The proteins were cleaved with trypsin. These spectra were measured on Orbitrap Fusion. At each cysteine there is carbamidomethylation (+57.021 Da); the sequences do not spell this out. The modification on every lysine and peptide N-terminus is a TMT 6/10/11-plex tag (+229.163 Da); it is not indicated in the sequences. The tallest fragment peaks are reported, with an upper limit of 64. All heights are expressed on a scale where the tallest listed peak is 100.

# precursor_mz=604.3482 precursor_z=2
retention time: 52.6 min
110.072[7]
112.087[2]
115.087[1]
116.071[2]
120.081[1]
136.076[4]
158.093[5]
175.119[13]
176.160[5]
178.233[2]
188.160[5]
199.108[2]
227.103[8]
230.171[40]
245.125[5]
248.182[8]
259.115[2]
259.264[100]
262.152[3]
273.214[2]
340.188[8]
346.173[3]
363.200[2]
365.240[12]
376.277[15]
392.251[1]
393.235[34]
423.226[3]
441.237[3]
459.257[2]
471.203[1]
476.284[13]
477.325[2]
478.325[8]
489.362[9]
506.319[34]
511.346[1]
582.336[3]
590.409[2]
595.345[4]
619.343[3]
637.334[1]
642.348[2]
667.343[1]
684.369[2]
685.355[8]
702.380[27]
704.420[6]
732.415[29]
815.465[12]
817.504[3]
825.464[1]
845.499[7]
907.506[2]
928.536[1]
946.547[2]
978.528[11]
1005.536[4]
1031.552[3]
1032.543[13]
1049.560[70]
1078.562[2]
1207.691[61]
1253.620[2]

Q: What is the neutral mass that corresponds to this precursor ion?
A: 1206.682 Da, from (m/z − 1.00728) × 2.

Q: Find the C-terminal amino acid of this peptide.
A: Arginine, i.e. R.

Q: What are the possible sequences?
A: YIPELTSR
How sure: 99%

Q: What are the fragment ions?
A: y1 (175.119), y2 (262.152), y3 (363.200), y4 (476.284), y6 (702.380), y7 (815.465), b1 (393.235), b2 (506.319), b4 (732.415), b5 (845.499), b6 (946.547), y1-NH3 (158.093), y2-NH3 (245.125), y3-NH3 (346.173), y4-NH3 (459.257), y6-H2O (684.369), y6-NH3 (685.355), b6-H2O (928.536), a1 (365.240), a2 (478.325), a4 (704.420), a5 (817.504), precursor-H2O++ (595.345), precursor (1207.691), int(IPE) (340.188), int(PELT) (441.237), R-NH3 immonium (112.087), Y immonium (136.076), cleaved tag (230.171)

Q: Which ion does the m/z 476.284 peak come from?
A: mz=476.284; ion=y4; description=the last 4 residues (LTSR), charge 1+

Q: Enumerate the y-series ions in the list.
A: y1, y2, y3, y4, y6 and y7.

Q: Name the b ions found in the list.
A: b1, b2, b4, b5 and b6.

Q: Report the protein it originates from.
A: DNA polymerase I (polA, O34996), residues 776 to 783.